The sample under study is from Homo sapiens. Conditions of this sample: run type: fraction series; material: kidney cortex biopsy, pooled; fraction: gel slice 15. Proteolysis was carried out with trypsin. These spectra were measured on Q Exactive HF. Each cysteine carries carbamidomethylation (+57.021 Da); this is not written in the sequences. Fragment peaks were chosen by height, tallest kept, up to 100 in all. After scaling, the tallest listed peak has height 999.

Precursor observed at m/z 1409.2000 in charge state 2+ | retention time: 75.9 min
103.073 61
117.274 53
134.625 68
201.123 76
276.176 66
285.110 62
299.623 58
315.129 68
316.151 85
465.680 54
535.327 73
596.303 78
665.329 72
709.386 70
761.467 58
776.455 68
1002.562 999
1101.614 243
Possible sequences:
1. SLDAQSVYVATDSESYVPELQQLFK (prob. 90%)
Modified residues: none; Mass error: +3.5 ppm; Bonds covered: 6 of 24; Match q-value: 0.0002; Protein match: GDP-fucose protein O-fucosyltransferase 1 (POFUT1, Q9H488); Species: Homo sapiens; Neutral mass: 2816.385 Da; Order not fixed by the main ion series: S1-L2, A4-Y16, P18-E19, L20-Q21, Q22-K25
What each peak is:
1002.56,y8
1101.61,y9
316.15,b3
596.30,int(PELQQ)
201.12,b2
535.33,y4
709.39,int(PELQQL)
776.46,y6
315.13,int(DAQ)